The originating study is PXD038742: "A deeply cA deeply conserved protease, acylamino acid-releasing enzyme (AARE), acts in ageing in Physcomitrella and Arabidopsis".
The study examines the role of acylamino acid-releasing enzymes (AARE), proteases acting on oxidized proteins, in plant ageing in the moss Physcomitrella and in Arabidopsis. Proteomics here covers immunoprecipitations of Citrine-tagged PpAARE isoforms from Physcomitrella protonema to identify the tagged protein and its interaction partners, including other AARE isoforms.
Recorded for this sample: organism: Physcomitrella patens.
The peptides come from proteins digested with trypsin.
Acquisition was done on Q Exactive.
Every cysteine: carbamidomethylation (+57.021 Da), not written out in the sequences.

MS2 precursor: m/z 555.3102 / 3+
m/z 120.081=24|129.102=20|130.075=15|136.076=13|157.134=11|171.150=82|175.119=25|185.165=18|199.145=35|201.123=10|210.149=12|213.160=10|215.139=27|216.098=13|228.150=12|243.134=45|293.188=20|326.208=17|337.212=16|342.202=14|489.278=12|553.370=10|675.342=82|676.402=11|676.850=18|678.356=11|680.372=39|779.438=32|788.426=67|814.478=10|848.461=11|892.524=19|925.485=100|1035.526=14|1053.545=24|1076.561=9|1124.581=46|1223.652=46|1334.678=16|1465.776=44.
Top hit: VVLEVAQHLGENTVR (confident, 99%)
Mods: none
Chemical formula: C72H122N22O23
Error: +2.1 ppm
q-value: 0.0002
Neutral mass: 1662.909 Da
Marked peaks: a2 = 171.150, y1 = 175.119, VL-28 internal = 185.165, b2 = 199.145, TV internal = 201.123, VL internal = 213.160, LE-28 internal = 215.139, NT internal = 216.098, LE internal = 243.134, VLE internal = 342.202, y4 = 489.278, y6 = 675.342, y12(2+) = 676.850, y7 = 788.426, y8 = 925.485, y9-18 = 1035.526, y9 = 1053.545, y10 = 1124.581, y11 = 1223.652, y12-18 = 1334.678, y13 = 1465.776